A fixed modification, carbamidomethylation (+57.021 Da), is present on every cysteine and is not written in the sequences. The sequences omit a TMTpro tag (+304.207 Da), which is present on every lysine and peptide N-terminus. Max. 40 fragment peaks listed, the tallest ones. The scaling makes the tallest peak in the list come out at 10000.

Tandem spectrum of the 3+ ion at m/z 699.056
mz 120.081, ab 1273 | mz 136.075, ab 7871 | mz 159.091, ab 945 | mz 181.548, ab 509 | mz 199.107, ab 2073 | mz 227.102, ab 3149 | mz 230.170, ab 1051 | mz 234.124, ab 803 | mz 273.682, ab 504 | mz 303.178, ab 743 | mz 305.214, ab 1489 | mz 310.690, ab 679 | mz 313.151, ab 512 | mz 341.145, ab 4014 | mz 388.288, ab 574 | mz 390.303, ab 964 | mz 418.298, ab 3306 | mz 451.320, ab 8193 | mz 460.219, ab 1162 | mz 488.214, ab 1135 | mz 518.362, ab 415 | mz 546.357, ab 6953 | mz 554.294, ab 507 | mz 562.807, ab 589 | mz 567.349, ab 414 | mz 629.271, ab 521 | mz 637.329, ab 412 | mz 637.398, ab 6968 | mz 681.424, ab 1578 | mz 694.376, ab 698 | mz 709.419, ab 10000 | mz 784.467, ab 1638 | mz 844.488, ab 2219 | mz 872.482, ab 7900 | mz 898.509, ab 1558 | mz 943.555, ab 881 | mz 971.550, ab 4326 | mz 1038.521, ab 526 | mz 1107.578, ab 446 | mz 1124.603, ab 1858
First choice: LQYYVPENFWK
Probability: 0.99
Other candidates: -
PTMs: only the fixed ones
Elemental formula: C90[13C]14H149N17[15N]4O24
Explained intensity: 91%
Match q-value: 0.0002
Protein match: Ubiquitin carboxyl-terminal hydrolase 24 (Usp24, B1AY13)
Protein positions: 1744-1754
Protein's organism: Mus musculus
Precursor neutral mass: 2094.146 Da
Residues the ladder does not order: P6-E7
Annotation: y(1) at 451.320 | y(2) at 637.398 | y(3) at 784.467 | y(4) at 898.509 | y(6) at 1124.603 | y(6)++ at 562.807 | b(1) at 418.298 | b(2) at 546.357 | b(3) at 709.419 | b(4) at 872.482 | b(5) at 971.550 | y(2)-NH3++ at 310.690 | y(6)-NH3 at 1107.578 | y(6)-NH3++ at 554.294 | a(1) at 390.303 | a(2) at 518.362 | a(3) at 681.424 | a(4) at 844.488 | a(5) at 943.555 | internal PE-CO at 199.107 | internal PE at 227.102 | internal PEN at 341.145 | internal PENF at 488.214 | imm. F at 120.081 | imm. Y at 136.075 | imm. W at 159.091 | cleaved tag at 305.214

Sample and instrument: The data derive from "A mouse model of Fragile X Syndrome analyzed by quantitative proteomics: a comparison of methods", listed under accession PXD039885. The biological material was derived from Mus musculus. Sample details: material: cerebellum; tmt mix: wild type and Fmr1 knockout. The digesting enzyme was trypsin. MS/MS on Orbitrap Eclipse, fragmentation by HCD.